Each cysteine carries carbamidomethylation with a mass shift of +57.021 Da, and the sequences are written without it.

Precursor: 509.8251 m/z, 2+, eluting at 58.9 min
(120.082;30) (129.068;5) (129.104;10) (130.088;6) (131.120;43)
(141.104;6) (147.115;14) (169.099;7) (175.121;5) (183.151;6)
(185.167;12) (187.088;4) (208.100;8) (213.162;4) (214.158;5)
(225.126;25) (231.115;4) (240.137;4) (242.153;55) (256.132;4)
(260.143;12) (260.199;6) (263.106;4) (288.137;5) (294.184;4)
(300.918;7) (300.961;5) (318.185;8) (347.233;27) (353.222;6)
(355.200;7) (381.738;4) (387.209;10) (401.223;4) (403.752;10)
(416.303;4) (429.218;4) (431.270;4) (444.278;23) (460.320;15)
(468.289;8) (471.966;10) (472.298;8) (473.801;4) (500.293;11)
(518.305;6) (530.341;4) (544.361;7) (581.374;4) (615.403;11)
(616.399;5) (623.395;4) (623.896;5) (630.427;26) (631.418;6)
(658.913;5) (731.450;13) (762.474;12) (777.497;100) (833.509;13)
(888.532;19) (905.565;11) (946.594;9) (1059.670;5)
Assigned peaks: 147.12 is y1, 260.20 is y2, 347.23 is y3, 460.32 is y4, 630.43 is y6, 777.50 is y7, 905.57 is y8, 242.15 is b2, 129.10 is y1-18, 130.09 is y1-17, 888.53 is y8-17, 444.28 is y8-18^2, 225.13 is b2-17, 429.22 is b4-17, 214.16 is a2, 318.19 is int. FGL, 431.27 is int. FGLI, 120.08 is immonium F
Assignment: IQFGLISIK
ID confidence: almost certain, 99%
PTMs: none
Precursor mass error: +13.1 ppm
Share of listed intensity explained: 53%
Cleavages seen: 7 of 8
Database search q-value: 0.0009
Protein match: DNA polymerase III subunit alpha (dnaE, A0AAW9JV80)
Observed mass: 1017.636 Da
Order taken from the database: G4-L5

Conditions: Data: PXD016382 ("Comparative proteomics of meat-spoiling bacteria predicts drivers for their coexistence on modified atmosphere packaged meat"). Experimental condition: material: bacterial cells; medium: meat simulation medium; time: exponential growth phase. Protein digestion was performed with trypsin. Mass spectrometer Q Exactive HF-X, fragmentation HCD.